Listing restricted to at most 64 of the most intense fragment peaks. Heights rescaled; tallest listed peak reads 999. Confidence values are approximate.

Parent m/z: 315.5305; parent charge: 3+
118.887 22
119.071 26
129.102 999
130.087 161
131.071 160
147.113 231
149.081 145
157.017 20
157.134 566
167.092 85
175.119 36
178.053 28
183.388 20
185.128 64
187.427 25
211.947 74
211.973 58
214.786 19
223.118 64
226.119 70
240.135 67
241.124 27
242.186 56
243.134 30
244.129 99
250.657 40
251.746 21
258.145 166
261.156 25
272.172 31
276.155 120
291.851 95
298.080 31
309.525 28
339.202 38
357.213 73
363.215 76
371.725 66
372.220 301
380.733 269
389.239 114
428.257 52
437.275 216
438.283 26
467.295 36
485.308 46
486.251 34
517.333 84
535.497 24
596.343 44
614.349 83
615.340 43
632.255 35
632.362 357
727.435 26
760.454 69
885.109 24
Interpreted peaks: 147.113 [y1] | 276.155 [y2] | 389.239 [y3] | 517.333 [y4] | 632.362 [y5] | 760.454 [y6] | 380.733 [y6^2] | 437.275 [y7^2] | 291.851 [y7^3] | 185.128 [b2] | 428.257 [b4] | 129.102 [y1-H2O] | 130.087 [y1-NH3] | 258.145 [y2-H2O] | 250.657 [y4-NH3^2] | 614.349 [y5-H2O] | 615.340 [y5-NH3] | 371.725 [y6-H2O^2] | 372.220 [y6-NH3^2] | 157.134 [a2] | 309.525 [prec-H2O^3] | 242.186 [internal-IK] | 243.134 [internal-IE] | 244.129 [internal-KD] | 357.213 [internal-IKD] | 485.308 [internal-IKDK]
Top candidate: AIKDKIEK
Match confidence: 50%
Other possibilities: ALKDKIEK [50%]
The I/L forms fit the peaks equally well.
Measured neutral mass: 943.570 Da

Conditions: The biological source of the sample is Homo sapiens. Recorded for this sample: treatment: control IgG immunoprecipitation; extract: immunoprecipitate. The sample was digested using trypsin. The spectra come from LTQ Orbitrap Elite, and fragmentation was by HCD.